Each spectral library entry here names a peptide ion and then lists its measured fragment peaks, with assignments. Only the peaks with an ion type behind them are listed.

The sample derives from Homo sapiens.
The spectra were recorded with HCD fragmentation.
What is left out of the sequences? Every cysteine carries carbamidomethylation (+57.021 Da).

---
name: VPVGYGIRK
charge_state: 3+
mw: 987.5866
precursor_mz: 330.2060
ms2:
  - mz: 129.103
    intensity: 88
    ion: "y1-H2O"
  - mz: 130.088
    intensity: 15
    ion: "y1-NH3"
  - mz: 136.077
    intensity: 999
    ion: "imm Y"
  - mz: 147.114
    intensity: 39
    ion: "y1"
  - mz: 157.098
    intensity: 17
    ion: "int. VG"
  - mz: 169.135
    intensity: 688
    ion: "a2"
  - mz: 193.099
    intensity: 98
    ion: "int. GY-CO"
  - mz: 197.130
    intensity: 183
    ion: "b2"
  - mz: 221.093
    intensity: 16
    ion: "int. GY"
  - mz: 254.152
    intensity: 36
    ion: "int. PVG"
  - mz: 278.118
    intensity: 12
    ion: "int. GYG"
  - mz: 286.191
    intensity: 21
    ion: "y2-NH3"
  - mz: 297.183
    intensity: 340
    ion: "y8+++"
  - mz: 303.217
    intensity: 44
    ion: "y2"
  - mz: 318.697
    intensity: 84
    ion: "y5++"
  - mz: 327.215
    intensity: 12
    ion: "int. GIR"
  - mz: 347.209
    intensity: 189
    ion: "y6++"
  - mz: 396.743
    intensity: 179
    ion: "y7++"
  - mz: 416.304
    intensity: 20
    ion: "y3"
  - mz: 417.217
    intensity: 11
    ion: "int. PVGY"
  - mz: 445.270
    intensity: 190
    ion: "y8++"
  - mz: 473.324
    intensity: 270
    ion: "y4"
  - mz: 636.388
    intensity: 95
    ion: "y5"
  - mz: 676.384
    intensity: 44
    ion: "y6-NH3"
  - mz: 693.410
    intensity: 811
    ion: "y6"
  - mz: 775.456
    intensity: 17
    ion: "y7-NH3"
  - mz: 792.480
    intensity: 240
    ion: "y7"
ID confidence: almost certain

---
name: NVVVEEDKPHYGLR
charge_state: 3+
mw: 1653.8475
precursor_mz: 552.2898
ms2:
  - mz: 171.149
    intensity: 178
    ion: "int. VV-CO"
  - mz: 175.118
    intensity: 20
    ion: "y1"
  - mz: 186.124
    intensity: 999
    ion: "a2"
  - mz: 199.144
    intensity: 116
    ion: "int. VV"
  - mz: 201.123
    intensity: 49
    ion: "int. VE-CO"
  - mz: 214.118
    intensity: 408
    ion: "b2"
  - mz: 229.118
    intensity: 46
    ion: "int. VE"
  - mz: 244.129
    intensity: 47
    ion: "int. DK"
  - mz: 313.187
    intensity: 156
    ion: "b3"
  - mz: 345.225
    intensity: 41
    ion: "y3"
  - mz: 356.108
    intensity: 37
    ion: "int. EED-H2O"
  - mz: 374.117
    intensity: 29
    ion: "int. EED"
  - mz: 493.268
    intensity: 30
    ion: "y8++"
  - mz: 508.287
    intensity: 120
    ion: "y4"
  - mz: 548.780
    intensity: 50
    ion: "y9-H2O++"
  - mz: 557.787
    intensity: 113
    ion: "y9++"
  - mz: 613.304
    intensity: 201
    ion: "y10-H2O++"
  - mz: 622.306
    intensity: 296
    ion: "y10++"
  - mz: 671.839
    intensity: 485
    ion: "y11++"
  - mz: 721.374
    intensity: 555
    ion: "y12++"
  - mz: 742.399
    intensity: 775
    ion: "y6"
  - mz: 870.499
    intensity: 124
    ion: "y7"
  - mz: 985.526
    intensity: 49
    ion: "y8"
  - mz: 1114.567
    intensity: 40
    ion: "y9"
  - mz: 1115.567
    intensity: 44
    ion: "y9 isotope"
  - mz: 1243.598
    intensity: 54
    ion: "y10"
ID confidence: almost certain

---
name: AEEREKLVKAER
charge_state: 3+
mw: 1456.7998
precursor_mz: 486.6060
ms2:
  - mz: 102.055
    intensity: 269
    ion: "imm E"
  - mz: 112.087
    intensity: 65
    ion: "imm R-NH3"
  - mz: 173.092
    intensity: 330
    ion: "a2"
  - mz: 175.119
    intensity: 452
    ion: "y1"
  - mz: 201.086
    intensity: 248
    ion: "b2"
  - mz: 243.637
    intensity: 92
    ion: "y4-NH3++"
  - mz: 252.150
    intensity: 182
    ion: "y4++"
  - mz: 301.684
    intensity: 171
    ion: "y5++"
  - mz: 304.162
    intensity: 78
    ion: "y2"
  - mz: 358.225
    intensity: 72
    ion: "y6++"
  - mz: 372.186
    intensity: 59
    ion: "b6++"
  - mz: 375.198
    intensity: 676
    ion: "y3"
  - mz: 414.242
    intensity: 81
    ion: "int. REK"
  - mz: 419.723
    intensity: 374
    ion: "b7-H2O++"
  - mz: 419.913
    intensity: 329
    ion: "y10+++"
  - mz: 422.275
    intensity: 64
    ion: "y7++"
  - mz: 428.728
    intensity: 277
    ion: "b7++"
  - mz: 478.265
    intensity: 138
    ion: "b8++"
  - mz: 480.599
    intensity: 92
    ion: "p-H2O+++"
  - mz: 480.928
    intensity: 146
    ion: "p-NH3+++"
  - mz: 503.292
    intensity: 999
    ion: "y4"
  - mz: 543.286
    intensity: 176
    ion: "int. EREK"
  - mz: 564.843
    intensity: 69
    ion: "y9++"
  - mz: 602.361
    intensity: 560
    ion: "y5"
  - mz: 615.274
    intensity: 71
    ion: "b5"
  - mz: 620.852
    intensity: 86
    ion: "y10-NH3++"
  - mz: 629.369
    intensity: 213
    ion: "y10++"
  - mz: 642.353
    intensity: 58
    ion: "b11++"
  - mz: 685.375
    intensity: 59
    ion: "y11-NH3++"
  - mz: 693.892
    intensity: 103
    ion: "y11++"
  - mz: 715.444
    intensity: 135
    ion: "y6"
  - mz: 743.365
    intensity: 366
    ion: "b6"
  - mz: 828.451
    intensity: 107
    ion: "a7"
  - mz: 838.434
    intensity: 68
    ion: "b7-H2O"
  - mz: 856.450
    intensity: 212
    ion: "b7"
  - mz: 927.521
    intensity: 81
    ion: "a8"
  - mz: 955.516
    intensity: 146
    ion: "b8"
ID confidence: almost certain